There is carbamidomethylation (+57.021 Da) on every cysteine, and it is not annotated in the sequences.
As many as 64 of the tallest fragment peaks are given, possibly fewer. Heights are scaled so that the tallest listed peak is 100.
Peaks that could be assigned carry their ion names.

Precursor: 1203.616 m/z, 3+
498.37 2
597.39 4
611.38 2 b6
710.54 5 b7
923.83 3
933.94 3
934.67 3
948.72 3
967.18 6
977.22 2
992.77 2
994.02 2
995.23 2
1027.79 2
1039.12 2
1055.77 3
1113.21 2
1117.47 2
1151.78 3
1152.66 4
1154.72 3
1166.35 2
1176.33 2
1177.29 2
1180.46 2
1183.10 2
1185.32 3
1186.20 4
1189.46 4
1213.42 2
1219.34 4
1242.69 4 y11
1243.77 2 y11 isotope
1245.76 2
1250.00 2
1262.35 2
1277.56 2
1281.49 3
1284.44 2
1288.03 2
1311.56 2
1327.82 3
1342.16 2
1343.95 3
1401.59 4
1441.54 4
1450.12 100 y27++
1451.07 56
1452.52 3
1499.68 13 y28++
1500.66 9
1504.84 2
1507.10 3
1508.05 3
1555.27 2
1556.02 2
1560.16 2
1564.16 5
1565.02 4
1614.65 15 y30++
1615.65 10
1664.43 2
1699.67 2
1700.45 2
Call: IPAVTEVPPFSAAAN[Deamidated]AVLDKLCTPEGCTPEIALR (0.60); else other (0.40)
Precursor neutral mass: 3607.826 Da

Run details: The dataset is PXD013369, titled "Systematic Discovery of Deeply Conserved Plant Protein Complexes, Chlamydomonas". Source organism: Chlamydomonas reinhardtii. Conditions of this sample: run type: fraction series; strain: UTEX 2337 (cell wall-less); material: whole cells; extract: nuclear extract (CelLytic PN kit); method: size exclusion fractionation (BioSep-SEC-s4000), Orbitrap Fusion; fraction: 27. For digestion, trypsin was used. Fragment tolerance: 0.5 m/z.